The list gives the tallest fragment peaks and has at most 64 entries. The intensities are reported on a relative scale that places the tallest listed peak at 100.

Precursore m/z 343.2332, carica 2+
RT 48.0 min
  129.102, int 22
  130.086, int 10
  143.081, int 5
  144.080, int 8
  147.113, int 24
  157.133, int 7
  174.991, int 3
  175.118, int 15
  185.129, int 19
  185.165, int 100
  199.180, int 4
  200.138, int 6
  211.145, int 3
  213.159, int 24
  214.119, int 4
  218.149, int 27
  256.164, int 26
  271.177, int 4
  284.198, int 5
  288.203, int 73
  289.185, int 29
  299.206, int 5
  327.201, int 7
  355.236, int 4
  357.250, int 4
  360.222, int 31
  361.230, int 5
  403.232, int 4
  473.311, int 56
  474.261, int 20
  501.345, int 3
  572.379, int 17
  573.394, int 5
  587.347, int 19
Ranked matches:
* LVIAAAK	95%
Chemical formula: C32H60N8O8
Precursor error: -2.3 ppm
Cleavages seen: 6 of 6
Annotation:
129.102 y1-18
130.086 y1-17
143.081 internal-AA
147.113 y1
157.133 internal-IA-28
185.129 internal-IA
185.165 a2
200.138 y2-18
213.159 b2
214.119 internal-AAA
218.149 y2
256.164 internal-IAA
271.177 y3-18
284.198 internal-VIA
289.185 y3
327.201 internal-IAAA
360.222 y4
473.311 y5
572.379 y6

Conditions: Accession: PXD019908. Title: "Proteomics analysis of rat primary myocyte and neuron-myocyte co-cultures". The analysed material came from Rattus norvegicus. The enzyme used for digestion was trypsin. The mass spectrometer was Q Exactive.